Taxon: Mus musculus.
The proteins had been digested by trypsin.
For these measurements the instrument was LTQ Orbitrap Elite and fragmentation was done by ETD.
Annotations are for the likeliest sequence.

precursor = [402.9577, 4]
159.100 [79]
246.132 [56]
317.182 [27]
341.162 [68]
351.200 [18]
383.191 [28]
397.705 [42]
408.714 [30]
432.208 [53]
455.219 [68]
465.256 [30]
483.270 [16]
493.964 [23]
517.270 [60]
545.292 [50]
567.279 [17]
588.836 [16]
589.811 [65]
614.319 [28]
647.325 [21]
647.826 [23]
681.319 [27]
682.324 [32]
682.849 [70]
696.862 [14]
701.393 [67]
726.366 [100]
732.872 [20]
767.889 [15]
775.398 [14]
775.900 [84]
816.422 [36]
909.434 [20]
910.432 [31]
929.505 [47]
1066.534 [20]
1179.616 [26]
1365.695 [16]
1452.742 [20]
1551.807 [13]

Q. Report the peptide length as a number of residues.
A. Number of residues: 14.

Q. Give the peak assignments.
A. 159.100 [z1 +R] | 246.132 [z2 +S] | 383.191 [z3 +H] | 567.279 [z5 +SP] | 681.319 [z6 +N] | 341.162 [z6++] | 397.705 [z7++ +L] | 909.434 [z8 +D] | 455.219 [z8++] | 589.811 [z10++ +LR] | 647.325 [z11++ +D] | 696.862 [z12++ +V] | 317.182 [c3 +EAV] | 432.208 [c4 +D] | 545.292 [c5 +L] | 701.393 [c6 +R] | 351.200 [c6++] | 816.422 [c7 +D] | 408.714 [c7++] | 929.505 [c8 +L] | 465.256 [c8++] | 614.319 [c11++ +NSP] | 682.849 [c12++ +H] | 726.366 [c13++ +S] | 682.324 [z6+H] | 910.432 [z8+H] | 1066.534 [z9+H] | 1179.616 [z10+H] | 647.826 [z11++ iso1]

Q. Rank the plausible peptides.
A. EAVDLRDLNSPHSR
Probability: 99%

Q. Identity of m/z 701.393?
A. The peak at m/z 701.393 is the ion c6, which here means the first 6 residues (EAVDLR), charge 1+.

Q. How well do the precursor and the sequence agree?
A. A theoretical m/z of 402.9577 puts the error at +0.1 ppm.

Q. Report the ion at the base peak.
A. Ion c13++ is the peak at m/z 726.366: the first 13 residues (EAVDLRDLNSPHS), charge 2+.